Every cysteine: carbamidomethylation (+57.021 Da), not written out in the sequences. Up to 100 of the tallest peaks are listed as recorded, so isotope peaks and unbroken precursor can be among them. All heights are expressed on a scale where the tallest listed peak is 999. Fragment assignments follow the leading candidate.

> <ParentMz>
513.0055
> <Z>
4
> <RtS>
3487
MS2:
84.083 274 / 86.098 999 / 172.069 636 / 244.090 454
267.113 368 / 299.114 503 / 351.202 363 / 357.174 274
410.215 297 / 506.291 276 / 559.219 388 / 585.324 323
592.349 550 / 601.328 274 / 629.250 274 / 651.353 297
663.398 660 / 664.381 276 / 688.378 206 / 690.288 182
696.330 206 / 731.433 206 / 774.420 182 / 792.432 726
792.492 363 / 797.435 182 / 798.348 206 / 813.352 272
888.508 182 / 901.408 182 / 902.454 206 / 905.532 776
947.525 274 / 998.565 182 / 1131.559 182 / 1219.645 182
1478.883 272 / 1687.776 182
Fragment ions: 351.202 is y3 +GFK, 592.349 is y6 +GAI, 663.398 is y7 +A, 792.432 is y8 +E, 905.532 is y9 +I, 1219.645 is y12 +ADQ, 172.069 is b2 +GN, 559.219 is b6, 901.408 is b10, 774.420 is y8-H2O, 888.508 is y9-NH3, 1131.559 is y11-NH3, 601.328 is y12-H2O²⁺, 813.352 is b9-NH3, 244.090 is internal DQ, 357.174 is internal DQI, 84.083 is immonium K-NH3, 86.098 is immonium L/I
Peptide: GNASNDASLADQIEAGAIGFK - highly likely
Mods: none | Elemental formula: C86H137N25O33 | Calculated monoisotopic mass: 2047.9811 Da | Mass error: +5.8 ppm | Matched intensity: 59% | Bond coverage: 9 of 20 | Protein's organism: Helicobacter pylori

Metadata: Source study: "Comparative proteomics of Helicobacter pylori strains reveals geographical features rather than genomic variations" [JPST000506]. Experimental condition: organism: Helicobacter pylori. Digestion: trypsin.